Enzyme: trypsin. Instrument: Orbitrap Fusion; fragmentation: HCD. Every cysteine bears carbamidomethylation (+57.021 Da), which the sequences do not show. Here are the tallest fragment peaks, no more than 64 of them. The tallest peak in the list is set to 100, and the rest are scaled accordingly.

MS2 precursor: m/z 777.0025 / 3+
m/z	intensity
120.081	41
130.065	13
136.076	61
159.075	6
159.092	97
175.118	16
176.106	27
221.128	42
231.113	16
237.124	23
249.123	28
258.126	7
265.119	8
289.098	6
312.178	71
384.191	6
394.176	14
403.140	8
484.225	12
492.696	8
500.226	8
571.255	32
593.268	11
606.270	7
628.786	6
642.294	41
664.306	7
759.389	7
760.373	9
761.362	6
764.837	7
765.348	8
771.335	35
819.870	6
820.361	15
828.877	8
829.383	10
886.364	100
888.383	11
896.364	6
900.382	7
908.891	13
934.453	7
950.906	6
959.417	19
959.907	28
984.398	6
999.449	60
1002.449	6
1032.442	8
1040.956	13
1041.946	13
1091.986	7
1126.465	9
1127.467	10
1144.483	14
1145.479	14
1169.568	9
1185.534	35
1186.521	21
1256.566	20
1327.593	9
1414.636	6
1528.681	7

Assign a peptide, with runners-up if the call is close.
1. FTYTCQNSAAWLDEASGDHR (0.99)

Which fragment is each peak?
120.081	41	imm. F
130.065	13	unknown
136.076	61	imm. Y
159.075	6	SA internal
159.092	97	imm. W
175.118	16	y1
176.106	27	unknown
221.128	42	a2
231.113	16	b2-H2O
237.124	23	TY-CO internal
249.123	28	b2
258.126	7	AW internal
265.119	8	TY internal
289.098	6	CQ internal
312.178	71	y2
384.191	6	a3
394.176	14	b3-H2O
403.140	8	CQN internal
484.225	12	y4
492.696	8	unknown
500.226	8	y9++
571.255	32	y5
593.268	11	y10++
606.270	7	unknown
628.786	6	y11++
642.294	41	y6
664.306	7	y12++
759.389	7	unknown
760.373	9	unknown
761.362	6	unknown
764.837	7	y14++
765.348	8	unknown
771.335	35	y7
819.870	6	y15-H2O++
820.361	15	y15-NH3++
828.877	8	y15++
829.383	10	y15++ M+1
886.364	100	y8
888.383	11	unknown
896.364	6	unknown
900.382	7	y16-NH3++
908.891	13	y16++
934.453	7	unknown
950.906	6	y17-NH3++
959.417	19	y17++
959.907	28	unknown
984.398	6	b8-H2O
999.449	60	y9
1002.449	6	unknown
1032.442	8	y18-NH3++
1040.956	13	y18++
1041.946	13	unknown
1091.986	7	unknown
1126.465	9	b10-H2O
1127.467	10	b10-NH3
1144.483	14	b10
1145.479	14	b10 M+1
1169.568	9	unknown
1185.534	35	y10
1186.521	21	unknown
1256.566	20	y11
1327.593	9	y12
1414.636	6	y13
1528.681	7	y14

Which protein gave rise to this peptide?
Alpha 4 type V collagen (Col5a3, Q9JI04), residues 1640 to 1659.